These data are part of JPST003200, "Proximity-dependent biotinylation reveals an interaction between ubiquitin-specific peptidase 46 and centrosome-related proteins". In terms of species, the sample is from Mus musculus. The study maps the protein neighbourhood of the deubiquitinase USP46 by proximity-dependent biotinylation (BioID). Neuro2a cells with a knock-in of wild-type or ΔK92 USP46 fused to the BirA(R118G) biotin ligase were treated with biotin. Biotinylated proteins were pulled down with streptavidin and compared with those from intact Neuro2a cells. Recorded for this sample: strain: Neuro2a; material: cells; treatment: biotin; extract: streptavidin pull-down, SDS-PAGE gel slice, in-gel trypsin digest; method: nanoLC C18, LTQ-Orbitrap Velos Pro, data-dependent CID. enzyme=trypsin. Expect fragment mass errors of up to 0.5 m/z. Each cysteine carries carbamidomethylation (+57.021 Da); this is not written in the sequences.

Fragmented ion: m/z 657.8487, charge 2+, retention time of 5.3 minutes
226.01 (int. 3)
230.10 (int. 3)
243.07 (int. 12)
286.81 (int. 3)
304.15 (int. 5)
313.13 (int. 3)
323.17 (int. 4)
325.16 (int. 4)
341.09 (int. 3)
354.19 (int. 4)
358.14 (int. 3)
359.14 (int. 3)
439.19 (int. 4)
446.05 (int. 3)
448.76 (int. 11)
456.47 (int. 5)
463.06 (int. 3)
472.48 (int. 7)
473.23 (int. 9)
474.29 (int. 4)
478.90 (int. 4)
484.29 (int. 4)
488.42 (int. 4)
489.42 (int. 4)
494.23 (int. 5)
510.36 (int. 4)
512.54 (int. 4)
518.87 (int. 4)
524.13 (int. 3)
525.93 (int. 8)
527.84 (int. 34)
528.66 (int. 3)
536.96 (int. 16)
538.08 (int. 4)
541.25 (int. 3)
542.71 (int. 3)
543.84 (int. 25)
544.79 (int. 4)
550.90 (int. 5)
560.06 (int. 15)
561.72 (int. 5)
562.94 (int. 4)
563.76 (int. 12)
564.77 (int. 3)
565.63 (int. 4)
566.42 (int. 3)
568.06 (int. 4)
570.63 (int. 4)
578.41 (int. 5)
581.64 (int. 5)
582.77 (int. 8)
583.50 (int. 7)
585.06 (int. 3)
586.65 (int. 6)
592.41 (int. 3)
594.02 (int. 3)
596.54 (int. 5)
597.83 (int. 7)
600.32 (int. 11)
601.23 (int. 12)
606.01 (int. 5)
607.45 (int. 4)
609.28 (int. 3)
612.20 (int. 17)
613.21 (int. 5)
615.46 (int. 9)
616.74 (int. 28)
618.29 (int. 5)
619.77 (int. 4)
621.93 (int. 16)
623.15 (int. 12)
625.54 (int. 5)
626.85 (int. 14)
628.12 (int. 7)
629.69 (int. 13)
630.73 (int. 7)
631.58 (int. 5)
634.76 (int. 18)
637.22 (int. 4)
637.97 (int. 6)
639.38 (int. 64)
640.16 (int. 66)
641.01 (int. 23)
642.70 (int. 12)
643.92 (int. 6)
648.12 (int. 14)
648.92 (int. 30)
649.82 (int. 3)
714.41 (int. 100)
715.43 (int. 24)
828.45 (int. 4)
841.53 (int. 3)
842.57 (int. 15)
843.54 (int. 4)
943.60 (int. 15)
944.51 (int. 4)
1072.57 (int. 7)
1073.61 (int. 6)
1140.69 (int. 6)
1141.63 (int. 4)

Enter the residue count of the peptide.
A total of 11 residues.

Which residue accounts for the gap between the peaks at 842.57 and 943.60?
They sit 101.03 apart, and that matches threonine (T) (residue mass 101.05).

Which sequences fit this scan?
LEETKPEIAER 99%

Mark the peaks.
714.41 → y6
527.84 → y9-H2O++
648.92 → p-H2O++
715.43 → y6 isotope
536.96 → y9++
842.57 → y7
943.60 → y8
601.23 → b5
243.07 → b2
600.32 → y5-NH3
473.23 → b4
1072.57 → y9
1140.69 → b10
304.15 → y2
488.42 → y4
944.51 → y8 isotope
354.19 → b3-H2O
1141.63 → b10 isotope
843.54 → y7 isotope
474.29 → b4 isotope

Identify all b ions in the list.
b2, b4, b5 and b10.

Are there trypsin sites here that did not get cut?
None were missed.

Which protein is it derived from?
Dual specificity protein kinase TTK (Ttk, P35761), residues 387 to 397.

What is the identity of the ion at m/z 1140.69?
The ion at m/z 1140.69 is b10, corresponding to the first 10 residues (LEETKPEIAE), charge 1+.